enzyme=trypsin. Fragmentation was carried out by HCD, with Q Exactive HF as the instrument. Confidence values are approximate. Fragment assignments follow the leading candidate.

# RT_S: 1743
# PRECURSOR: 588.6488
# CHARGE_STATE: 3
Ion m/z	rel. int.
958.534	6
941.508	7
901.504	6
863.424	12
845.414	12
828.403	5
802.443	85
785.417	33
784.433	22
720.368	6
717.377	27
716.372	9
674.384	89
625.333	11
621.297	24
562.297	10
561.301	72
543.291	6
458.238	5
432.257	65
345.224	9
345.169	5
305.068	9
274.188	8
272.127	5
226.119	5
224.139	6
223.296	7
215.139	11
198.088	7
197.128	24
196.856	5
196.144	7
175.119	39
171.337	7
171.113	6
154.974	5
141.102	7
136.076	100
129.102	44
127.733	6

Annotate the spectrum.
Imm-Y at 136.076; y6 at 674.384; y7 at 802.443; y5 at 561.301; y4 at 432.257; y1 at 175.119; y7-NH3 at 785.417; y7-H2O at 784.433; b8 at 863.424; b8-H2O at 845.414; y11++ at 625.333; a2 at 215.139; y3 at 345.224; y2 at 274.188; y9-NH3 at 941.508; y5-H2O at 543.291; y8 at 901.504; AV internal at 171.113; y9 at 958.534

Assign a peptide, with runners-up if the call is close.
EIKGSQYGVQLESAVR
How sure: 0.99